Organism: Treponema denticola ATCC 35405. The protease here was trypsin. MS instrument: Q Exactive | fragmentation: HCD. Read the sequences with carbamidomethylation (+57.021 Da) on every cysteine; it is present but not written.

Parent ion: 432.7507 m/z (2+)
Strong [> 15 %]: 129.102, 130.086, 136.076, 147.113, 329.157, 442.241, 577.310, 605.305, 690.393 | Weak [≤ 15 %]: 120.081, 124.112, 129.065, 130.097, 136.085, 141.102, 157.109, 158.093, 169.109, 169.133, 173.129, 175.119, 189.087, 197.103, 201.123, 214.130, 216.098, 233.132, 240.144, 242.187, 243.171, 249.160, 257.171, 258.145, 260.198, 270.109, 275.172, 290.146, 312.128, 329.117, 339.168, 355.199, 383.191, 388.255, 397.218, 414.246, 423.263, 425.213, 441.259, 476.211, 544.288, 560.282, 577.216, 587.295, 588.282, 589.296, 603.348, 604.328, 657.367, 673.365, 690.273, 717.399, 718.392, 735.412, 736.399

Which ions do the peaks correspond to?
129.102,y1-H2O
130.086,y1-NH3
136.076,immonium Y
147.113,y1
197.103,b2-NH3
214.130,b2
242.187,y2-H2O
243.171,y2-NH3
260.198,y2
312.128,b3-NH3
329.157,b3
414.246,a4
423.263,y3
425.213,b4-NH3
442.241,b4
577.310,a5
587.295,b5-H2O
588.282,b5-NH3
605.305,b5
690.393,a6
718.392,b6

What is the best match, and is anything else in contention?
1. RGDLYLK [98%]

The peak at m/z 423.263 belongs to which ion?
m/z 423.263: y3, the last 3 residues (YLK), charge 1+.

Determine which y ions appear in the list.
y1, y2 and y3.